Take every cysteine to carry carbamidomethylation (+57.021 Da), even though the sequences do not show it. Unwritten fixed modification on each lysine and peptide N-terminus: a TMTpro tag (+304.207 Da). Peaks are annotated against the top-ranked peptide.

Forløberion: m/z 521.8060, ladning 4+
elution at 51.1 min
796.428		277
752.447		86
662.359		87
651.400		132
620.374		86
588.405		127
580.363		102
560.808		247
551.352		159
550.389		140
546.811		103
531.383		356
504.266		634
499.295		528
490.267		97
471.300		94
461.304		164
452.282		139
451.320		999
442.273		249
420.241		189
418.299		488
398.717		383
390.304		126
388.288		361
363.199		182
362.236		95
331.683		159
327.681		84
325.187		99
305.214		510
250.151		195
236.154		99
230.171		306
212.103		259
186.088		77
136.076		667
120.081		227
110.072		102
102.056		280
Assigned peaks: y1 451.320, y3 651.400, y4 752.447, b1 442.273, b3 2+ 327.681, b4 2+ 363.199, b5 796.428, b5 2+ 398.717, b7 2+ 504.266, b8 2+ 560.808, internal PNL 325.187, E immonium 102.056, H immonium 110.072, intact tag 305.214
Best candidate: HPDAAPNLIVTEAK
Probability: 98%
Molecular formula: C81[13C]14H156N20[15N]4O27 | Monoisotopic mass: 2083.1923 Da | Explained intensity: 44% | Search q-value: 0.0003 | Order taken from the database: P2-D3, P6-N7, I9-V10, E12-A13

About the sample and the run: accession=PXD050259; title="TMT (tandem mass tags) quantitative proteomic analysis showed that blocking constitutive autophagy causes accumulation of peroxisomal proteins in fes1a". Sample: Arabidopsis thaliana. Digestion of the proteins employed trypsin. Acquisition details: instrument Q Exactive HF, fragmentation HCD.